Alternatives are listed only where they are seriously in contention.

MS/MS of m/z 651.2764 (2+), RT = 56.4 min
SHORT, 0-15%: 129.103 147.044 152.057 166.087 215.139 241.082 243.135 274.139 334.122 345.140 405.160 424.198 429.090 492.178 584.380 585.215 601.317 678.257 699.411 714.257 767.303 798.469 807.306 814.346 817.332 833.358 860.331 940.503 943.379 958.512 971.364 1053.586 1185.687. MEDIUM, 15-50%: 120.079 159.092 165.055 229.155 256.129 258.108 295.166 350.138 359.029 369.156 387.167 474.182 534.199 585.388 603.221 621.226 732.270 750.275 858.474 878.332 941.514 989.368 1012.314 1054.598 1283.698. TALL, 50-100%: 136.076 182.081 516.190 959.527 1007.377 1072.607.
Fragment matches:
  182.081 y_1
  136.076 imm. Y
  1007.377 b_8
  516.190 b_4-H2O
  878.332 b_7
  989.368 b_8-H2O
  369.156 b_3-H2O
  732.270 b_6-H2O
  295.166 y_2
  621.226 b_5
  750.275 b_6
  534.199 b_4
  603.221 b_5-H2O
  387.167 b_3
  258.108 internal-EQ
  159.092 imm. W
  474.182 internal-SEQE
  943.379 b_8-CH4SO
  334.122 internal-WM[Oxidation]
  492.178 internal-M[Oxidation]SEQ
  860.331 b_7-H2O
  215.139 internal-EL-CO
  345.140 internal-SEQ
  405.160 internal-AWM[Oxidation]
  243.135 internal-EL
Top hit: EAWM[Oxidation]SEQELY (almost certain)
Error: +7.7 ppm; Bonds covered: 7 of 9; Protein match: Spectrin beta chain, non-erythrocytic 1 (SPTBN1, Q01082); Protein positions: 1605-1614; Observed mass: 1300.538 Da; Order taken from the database: E1-W3

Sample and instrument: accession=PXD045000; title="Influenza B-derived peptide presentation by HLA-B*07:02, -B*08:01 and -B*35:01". Source organism: Homo sapiens. Cryomilled cell lysis, HLA-I immunoaffinity purification with W6/32, acid elution, RP-HPLC fractionation pooled into 9 pools, iRT peptides spiked; DDA LC-MS/MS on Q Exactive Plus. Conditions of this sample: strain: C1R.B*35:01; material: B-lymphoblastoid cells; genotype: transfected with HLA-B*35:01; treatment: uninfected; extract: HLA class I peptides immunopurified with W6/32 antibody; fraction: pool 3. Undigested sample; no protease applied.